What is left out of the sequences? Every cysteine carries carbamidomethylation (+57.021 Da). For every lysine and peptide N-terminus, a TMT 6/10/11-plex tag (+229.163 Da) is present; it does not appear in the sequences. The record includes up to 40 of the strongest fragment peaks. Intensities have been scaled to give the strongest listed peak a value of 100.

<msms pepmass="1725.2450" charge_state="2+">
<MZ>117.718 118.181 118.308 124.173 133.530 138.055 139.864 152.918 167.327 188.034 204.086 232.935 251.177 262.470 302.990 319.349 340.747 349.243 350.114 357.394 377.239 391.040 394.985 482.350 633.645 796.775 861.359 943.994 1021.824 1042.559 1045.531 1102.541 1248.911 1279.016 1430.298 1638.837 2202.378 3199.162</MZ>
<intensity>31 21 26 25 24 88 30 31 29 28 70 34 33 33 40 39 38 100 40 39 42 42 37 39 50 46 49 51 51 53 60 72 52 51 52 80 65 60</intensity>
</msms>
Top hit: FPSGNQGGAGPSQGSGGGTGGSVYTEDNDDDLYG
Probability: 0.60
Next best: none
Explained peaks: 349.243 -> a1, 377.239 -> b1, 1045.531 -> b9, 1102.541 -> b10

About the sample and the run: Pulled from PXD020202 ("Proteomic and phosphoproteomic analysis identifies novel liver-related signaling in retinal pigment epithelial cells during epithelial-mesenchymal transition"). Source species: Homo sapiens. Conditions of this sample: strain: hiPSC-derived retinal pigment epithelium (from IMR-90 fibroblast iPSCs); material: cells. For digestion, trypsin was used. These spectra were measured on Q Exactive. Fragments with a clear isotope pattern were recalculated as singly charged ions.